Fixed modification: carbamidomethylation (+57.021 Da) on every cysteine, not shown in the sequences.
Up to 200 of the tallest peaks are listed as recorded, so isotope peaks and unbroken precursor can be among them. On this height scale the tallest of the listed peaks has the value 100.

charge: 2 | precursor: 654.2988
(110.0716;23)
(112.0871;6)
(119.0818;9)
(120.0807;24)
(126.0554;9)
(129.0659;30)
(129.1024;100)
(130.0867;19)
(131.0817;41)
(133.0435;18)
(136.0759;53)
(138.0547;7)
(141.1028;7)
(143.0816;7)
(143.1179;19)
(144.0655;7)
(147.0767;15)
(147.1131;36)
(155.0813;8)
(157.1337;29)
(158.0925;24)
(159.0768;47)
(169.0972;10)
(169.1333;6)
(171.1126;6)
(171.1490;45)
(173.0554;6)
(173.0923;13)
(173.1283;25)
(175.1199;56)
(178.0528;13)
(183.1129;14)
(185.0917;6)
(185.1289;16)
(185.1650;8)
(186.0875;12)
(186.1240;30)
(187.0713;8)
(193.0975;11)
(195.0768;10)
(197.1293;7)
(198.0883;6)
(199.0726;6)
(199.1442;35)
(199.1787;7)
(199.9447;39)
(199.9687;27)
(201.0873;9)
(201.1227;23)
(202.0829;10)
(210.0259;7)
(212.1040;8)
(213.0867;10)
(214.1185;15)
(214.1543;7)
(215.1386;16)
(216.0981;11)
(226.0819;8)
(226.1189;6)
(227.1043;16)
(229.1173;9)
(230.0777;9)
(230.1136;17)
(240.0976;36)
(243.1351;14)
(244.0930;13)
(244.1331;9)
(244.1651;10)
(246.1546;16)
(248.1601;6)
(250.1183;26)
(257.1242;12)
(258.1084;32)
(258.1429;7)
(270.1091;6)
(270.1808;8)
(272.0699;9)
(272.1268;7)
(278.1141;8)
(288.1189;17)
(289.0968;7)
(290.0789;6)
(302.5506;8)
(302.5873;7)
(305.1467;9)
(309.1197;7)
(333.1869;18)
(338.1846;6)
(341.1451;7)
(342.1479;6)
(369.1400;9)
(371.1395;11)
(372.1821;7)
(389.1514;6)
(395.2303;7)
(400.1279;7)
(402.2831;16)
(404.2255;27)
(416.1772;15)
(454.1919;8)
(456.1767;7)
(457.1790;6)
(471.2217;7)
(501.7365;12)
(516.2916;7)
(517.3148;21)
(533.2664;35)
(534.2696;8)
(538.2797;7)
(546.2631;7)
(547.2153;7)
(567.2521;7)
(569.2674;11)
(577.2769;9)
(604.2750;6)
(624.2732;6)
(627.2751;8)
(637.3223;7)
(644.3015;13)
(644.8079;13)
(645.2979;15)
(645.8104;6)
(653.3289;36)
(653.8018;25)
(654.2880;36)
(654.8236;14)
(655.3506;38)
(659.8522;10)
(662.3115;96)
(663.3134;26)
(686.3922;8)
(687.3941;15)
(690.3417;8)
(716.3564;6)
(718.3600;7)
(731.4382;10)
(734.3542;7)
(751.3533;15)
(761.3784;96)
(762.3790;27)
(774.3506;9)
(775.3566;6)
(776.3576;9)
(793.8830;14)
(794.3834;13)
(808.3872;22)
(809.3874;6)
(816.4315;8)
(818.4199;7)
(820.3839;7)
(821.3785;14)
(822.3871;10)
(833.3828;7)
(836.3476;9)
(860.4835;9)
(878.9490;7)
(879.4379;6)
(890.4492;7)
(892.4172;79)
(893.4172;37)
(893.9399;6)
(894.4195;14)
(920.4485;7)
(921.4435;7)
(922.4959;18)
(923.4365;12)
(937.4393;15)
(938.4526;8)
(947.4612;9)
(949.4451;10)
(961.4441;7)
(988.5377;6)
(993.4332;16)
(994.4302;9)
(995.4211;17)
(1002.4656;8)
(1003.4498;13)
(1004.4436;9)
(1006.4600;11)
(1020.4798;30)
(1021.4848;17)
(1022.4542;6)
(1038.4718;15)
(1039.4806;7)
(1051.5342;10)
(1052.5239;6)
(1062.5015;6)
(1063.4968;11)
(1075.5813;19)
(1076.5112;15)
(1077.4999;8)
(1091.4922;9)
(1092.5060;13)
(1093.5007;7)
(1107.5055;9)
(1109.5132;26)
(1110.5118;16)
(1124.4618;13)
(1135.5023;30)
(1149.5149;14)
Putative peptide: SAEQMVEEAGTR (0.99)
Molecular formula: C51H86N16O22S | Bonds covered: 9 of 11 | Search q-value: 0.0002 | Source protein: Myosin tail domain-containing protein (GEV33_012127, A0A8J6L999) | Observed mass: 1306.583 Da
Assignments: 112.0871 = imm. R-NH3, 131.0817 = a(2), 158.0925 = y(1)-NH3, 159.0768 = b(2), 175.1199 = y(1), 212.1040 = int AGT-H2O, 230.1136 = int AGT, 240.0976 = int EAG-H2O, 258.1084 = int EAG, 270.1091 = b(3)-H2O, 288.1189 = b(3), 333.1869 = y(3), 371.1395 = int EQM-H2O, 372.1821 = y(7)-H2O^2+, 389.1514 = int EQM, 404.2255 = y(4), 416.1772 = b(4), 501.7365 = y(9)-H2O^2+, 533.2664 = y(5), 534.2696 = y(5) M+1, 547.2153 = b(5), 644.3015 = y(6)-H2O, 645.2979 = parent-H2O^2+, 662.3115 = y(6), 663.3134 = y(6) M+1, 761.3784 = y(7), 762.3790 = y(7) M+1, 892.4172 = y(8), 893.4172 = y(8) M+1, 894.4195 = y(8) M+2, 1002.4656 = y(9)-H2O, 1003.4498 = y(9)-NH3, 1020.4798 = y(9), 1021.4848 = y(9) M+1, 1149.5149 = y(10)
Likely interfering peptide: ALEDEFNNSNR (2+, m/z 654.79): 185.1289 = b(2), 604.2750 = y(5), 751.3533 = y(6), 995.4211 = y(8), 1124.4618 = y(9)

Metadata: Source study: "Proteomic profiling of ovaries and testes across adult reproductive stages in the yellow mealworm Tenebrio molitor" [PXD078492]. Origin (species): Tenebrio molitor. Conditions of this sample: material: ovary; time: 1 days post-eclosion. Protease: trypsin. Acquired on Q Exactive HF with HCD.